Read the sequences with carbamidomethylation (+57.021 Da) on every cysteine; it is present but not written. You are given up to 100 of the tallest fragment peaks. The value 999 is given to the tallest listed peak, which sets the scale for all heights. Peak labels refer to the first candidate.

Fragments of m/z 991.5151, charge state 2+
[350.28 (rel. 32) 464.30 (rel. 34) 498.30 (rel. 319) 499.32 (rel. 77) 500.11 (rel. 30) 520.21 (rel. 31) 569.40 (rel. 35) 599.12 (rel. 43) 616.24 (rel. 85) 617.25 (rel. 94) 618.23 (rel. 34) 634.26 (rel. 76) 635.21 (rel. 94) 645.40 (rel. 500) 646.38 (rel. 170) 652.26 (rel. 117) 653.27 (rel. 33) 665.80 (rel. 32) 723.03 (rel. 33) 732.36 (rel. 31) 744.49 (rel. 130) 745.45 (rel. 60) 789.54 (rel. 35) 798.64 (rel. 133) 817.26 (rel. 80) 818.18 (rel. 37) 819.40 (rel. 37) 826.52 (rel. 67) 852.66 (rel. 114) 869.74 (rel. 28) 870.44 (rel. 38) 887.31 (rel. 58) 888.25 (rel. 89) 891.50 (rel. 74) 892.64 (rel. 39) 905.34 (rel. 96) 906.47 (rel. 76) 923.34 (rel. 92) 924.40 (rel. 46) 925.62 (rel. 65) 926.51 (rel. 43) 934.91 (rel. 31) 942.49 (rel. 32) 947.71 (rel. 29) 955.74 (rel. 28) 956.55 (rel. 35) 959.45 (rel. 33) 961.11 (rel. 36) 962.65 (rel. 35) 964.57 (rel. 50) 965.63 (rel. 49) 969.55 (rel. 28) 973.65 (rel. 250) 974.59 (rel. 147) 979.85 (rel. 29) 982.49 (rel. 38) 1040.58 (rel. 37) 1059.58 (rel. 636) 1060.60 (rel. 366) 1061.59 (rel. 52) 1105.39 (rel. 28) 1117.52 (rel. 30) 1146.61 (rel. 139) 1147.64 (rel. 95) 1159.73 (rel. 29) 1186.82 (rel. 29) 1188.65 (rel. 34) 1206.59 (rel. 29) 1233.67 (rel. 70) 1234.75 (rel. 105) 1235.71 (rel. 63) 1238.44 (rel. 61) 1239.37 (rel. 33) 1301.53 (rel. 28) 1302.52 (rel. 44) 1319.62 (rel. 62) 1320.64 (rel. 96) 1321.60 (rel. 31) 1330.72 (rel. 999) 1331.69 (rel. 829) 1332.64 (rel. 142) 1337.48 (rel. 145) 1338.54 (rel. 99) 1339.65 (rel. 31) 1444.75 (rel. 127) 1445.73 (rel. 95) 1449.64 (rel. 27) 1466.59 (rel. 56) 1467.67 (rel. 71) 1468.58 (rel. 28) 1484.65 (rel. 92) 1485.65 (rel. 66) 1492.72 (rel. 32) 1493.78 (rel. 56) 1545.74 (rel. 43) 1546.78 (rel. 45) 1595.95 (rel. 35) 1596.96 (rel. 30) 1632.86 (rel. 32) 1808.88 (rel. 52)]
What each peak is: y4 at 498.30 | y4 iso1 at 499.32 | b5-H2O at 520.21 | y11²⁺ at 617.25 | b6-H2O at 634.26 | b6-NH3 at 635.21 | y5 at 645.40 | y5 iso1 at 646.38 | b6 at 652.26 | b6 iso1 at 653.27 | y12²⁺ at 665.80 | b7-NH3 at 732.36 | y6 at 744.49 | y6 iso1 at 745.45 | y15²⁺ at 817.26 | b8-NH3 at 819.40 | y16²⁺ at 852.66 | y7 at 891.50 | y7 iso1 at 892.64 | b9-H2O at 905.34 | b9 at 923.34 | b9 iso1 at 924.40 | y8 at 962.65 | p-H2O²⁺ at 982.49 | y9 at 1059.58 | y9 iso1 at 1060.60 | y10 at 1146.61 | y10 iso1 at 1147.64 | y11 at 1233.67 | b12 at 1238.44 | b12 iso1 at 1239.37 | b13-H2O at 1319.62 | b13-NH3 at 1320.64 | b13-NH3 iso1 at 1321.60 | y12 at 1330.72 | y12 iso1 at 1331.69 | b13 at 1337.48 | b13 iso1 at 1338.54 | y13 at 1444.75 | y13 iso1 at 1445.73 | b14-H2O at 1466.59 | b14-NH3 at 1467.67 | b14-NH3 iso1 at 1468.58 | b14 at 1484.65 | b14 iso1 at 1485.65 | y14 at 1545.74 | y14 iso1 at 1546.78 | y15 at 1632.86
Match: MFASTNPSSPAFVFPLLR (99%)
PTMs: none; Calculated mass: 1981.0132 Da; Precursor neutral mass: 1981.016 Da

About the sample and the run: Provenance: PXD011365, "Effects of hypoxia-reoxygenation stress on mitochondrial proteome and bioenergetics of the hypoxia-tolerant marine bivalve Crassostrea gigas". The sample is from Magallana gigas. Sample conditions: material: gill mitochondria; extract: phosphoprotein-enriched mitochondrial proteins. The protease used was trypsin. Expect fragment mass errors of up to 0.5 m/z.